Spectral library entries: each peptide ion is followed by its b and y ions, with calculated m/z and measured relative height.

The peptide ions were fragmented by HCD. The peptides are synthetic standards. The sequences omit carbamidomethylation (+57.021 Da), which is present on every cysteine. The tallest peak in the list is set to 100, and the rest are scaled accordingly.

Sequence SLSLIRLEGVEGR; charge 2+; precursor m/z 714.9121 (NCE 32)
175.119 27 y1
201.123 23 b2
232.140 100 y2
288.155 22 b3
361.183 6 y3
401.239 10 b4
517.273 42 y5
571.338 6 y10(2+)
614.854 7 y11(2+)
646.315 17 y6
670.425 12 b6
759.400 30 y7
783.509 3 b7
912.551 32 b8
915.501 3 y8
969.573 8 b9
1068.641 16 b10
1197.684 66 b11
1228.701 2 y11
1254.705 15 b12

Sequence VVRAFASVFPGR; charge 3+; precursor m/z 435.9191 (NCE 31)
165.100 15 y3(2+)
175.119 23 y1
199.144 2 b2
232.140 8 y2
238.634 7 y4(2+)
287.179 1 b5(2+)
329.193 100 y3
355.245 4 b3
366.214 1 b7(2+)
426.282 3 b4
476.262 67 y4
554.307 4 y10(2+)
573.351 8 b5
575.330 13 y5
603.841 5 y11(2+)
644.388 16 b6
662.362 10 y6
731.420 35 b7
733.399 3 y7
830.488 26 b8
977.557 2 b9

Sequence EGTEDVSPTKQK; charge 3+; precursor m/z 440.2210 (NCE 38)
147.113 14 y1
187.071 7 b2
252.661 1 y4(2+)
275.171 30 y2
288.119 3 b3
301.187 55 y5(2+)
344.703 36 y6(2+)
394.237 3 y7(2+)
403.266 31 y3
451.751 6 y8(2+)
504.314 40 y4
516.272 2 y9(2+)
532.189 4 b5
601.367 100 y5
688.399 55 y6
787.467 6 y7
902.494 6 y8
1031.537 1 y9

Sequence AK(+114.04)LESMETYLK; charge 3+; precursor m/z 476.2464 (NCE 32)
147.113 47 y1
260.197 50 y2
314.182 24 b2
423.260 28 y3
427.266 19 b3
524.308 64 y4
556.309 16 b4
643.341 39 b5
653.350 100 y5
774.381 9 b6
784.391 24 y6
871.423 36 y7
1000.466 8 y8
1113.550 3 y9

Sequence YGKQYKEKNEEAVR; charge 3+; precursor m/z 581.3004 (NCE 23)
175.119 15 y1
345.224 13 y3
349.187 25 b3
423.227 23 y7(2+)
474.267 32 y4
477.246 18 b4
513.274 85 b8(2+)
551.796 14 y9(2+)
570.296 34 b9(2+)
603.310 32 y5
633.328 70 y10(2+)
634.817 45 b10(2+)
640.309 13 b5
697.357 100 y11(2+)
699.338 32 b11(2+)
717.353 49 y6
761.405 19 y12(2+)
768.404 14 b6
784.391 31 b13(2+)
789.915 37 y13(2+)

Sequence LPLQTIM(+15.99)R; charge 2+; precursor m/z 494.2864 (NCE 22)
175.119 2 y1
211.144 12 b2
322.154 1 y2
324.228 5 b3
389.218 7 y6(2+)
435.238 3 y3
437.744 100 y7(2+)
452.287 4 b4
536.286 11 y4
553.334 1 b5
664.345 13 y5
777.429 16 y6
813.454 1 b7
874.482 5 y7

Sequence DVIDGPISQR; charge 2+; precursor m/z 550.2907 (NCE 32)
175.119 6 y1
215.103 44 b2
300.677 4 y5(2+)
303.178 3 y2
328.187 4 b3
329.188 4 y6(2+)
390.210 18 y3
443.243 2 y8(2+)
503.294 5 y4
600.346 25 y5
657.368 100 y6
772.395 95 y7
885.479 38 y8

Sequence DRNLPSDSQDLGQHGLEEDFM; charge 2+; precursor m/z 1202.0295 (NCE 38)
150.058 3 y1
272.135 12 b2
297.127 6 y2
386.178 28 b3
499.262 40 b4
564.749 8 b10(2+)
596.315 5 b5
621.291 2 b11(2+)
649.802 3 b12(2+)
683.347 19 b6
782.361 13 b14(2+)
798.374 100 b7
810.872 40 b15(2+)
867.414 10 b16(2+)
885.406 6 b8
931.935 6 b17(2+)
977.403 18 y8
996.456 8 b18(2+)
1013.465 26 b9
1053.970 8 b19(2+)
1127.504 3 b20(2+)
1128.492 91 b10
1162.483 4 y10
1241.576 17 b11
1275.567 4 y11
1298.597 25 b12
1426.656 40 b13
1563.715 5 b14

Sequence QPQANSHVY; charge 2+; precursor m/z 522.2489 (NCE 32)
182.081 42 y1
226.119 11 b2
281.150 44 y2
310.145 11 y5(2+)
354.177 3 b3
382.178 17 b7(2+)
409.693 8 y7(2+)
418.208 39 y3
431.712 25 b8(2+)
458.220 25 y8(2+)
505.241 56 y4
619.283 81 y5
690.321 100 y6
763.348 6 b7
818.379 39 y7
915.432 6 y8